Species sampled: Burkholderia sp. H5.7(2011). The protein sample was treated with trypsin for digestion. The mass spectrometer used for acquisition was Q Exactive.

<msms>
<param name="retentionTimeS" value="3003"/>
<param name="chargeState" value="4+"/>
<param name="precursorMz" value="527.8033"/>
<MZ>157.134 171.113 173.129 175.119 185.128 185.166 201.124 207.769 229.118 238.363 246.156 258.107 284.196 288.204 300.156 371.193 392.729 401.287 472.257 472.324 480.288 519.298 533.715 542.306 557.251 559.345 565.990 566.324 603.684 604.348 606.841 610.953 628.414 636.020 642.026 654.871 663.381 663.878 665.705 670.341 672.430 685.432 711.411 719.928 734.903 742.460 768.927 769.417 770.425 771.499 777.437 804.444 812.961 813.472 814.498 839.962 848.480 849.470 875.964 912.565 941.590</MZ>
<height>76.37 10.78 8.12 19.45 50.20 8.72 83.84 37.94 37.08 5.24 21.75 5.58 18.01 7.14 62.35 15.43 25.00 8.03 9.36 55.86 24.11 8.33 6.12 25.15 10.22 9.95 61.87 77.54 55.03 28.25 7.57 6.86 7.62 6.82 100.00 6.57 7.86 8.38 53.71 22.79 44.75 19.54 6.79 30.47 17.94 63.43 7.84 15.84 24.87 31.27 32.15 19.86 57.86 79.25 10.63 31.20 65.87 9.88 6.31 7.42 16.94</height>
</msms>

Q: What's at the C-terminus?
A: The residue is arginine (R).

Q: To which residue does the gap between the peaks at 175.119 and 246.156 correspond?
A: Gap 71.037: alanine (A), residue mass 71.037.

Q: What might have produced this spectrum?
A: LADLAADLLVSLERRPEAR
Estimated confidence: 99%
Could also be: none in contention

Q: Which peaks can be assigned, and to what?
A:
642.026 y17^3
201.124 internal-SL
566.324 y15^3+i
157.134 a2
848.480 y15^2
300.156 b3
565.990 y15^3
812.961 y14^2
603.684 y16^3
665.705 y18^3
185.128 b2
229.118 internal-DL
777.437 y13^2
839.962 y15-NH3^2
719.928 y12^2
542.306 y14^3
392.729 y6^2
480.288 y12^3
670.341 b7
246.156 y2
804.444 y14-NH3^2
175.119 y1
371.193 internal-ADLA
663.878 y11^2+i
173.129 internal-SL-CO
663.381 y11^2
768.927 y13-NH3^2
606.841 y10^2
711.411 y12-NH3^2
654.871 y11-NH3^2
258.107 internal-AAD
Likely also present: LGLVLAELVK [z=2] - b2 171.113, b3 284.196, y5 559.345, y6 672.430, y7 771.499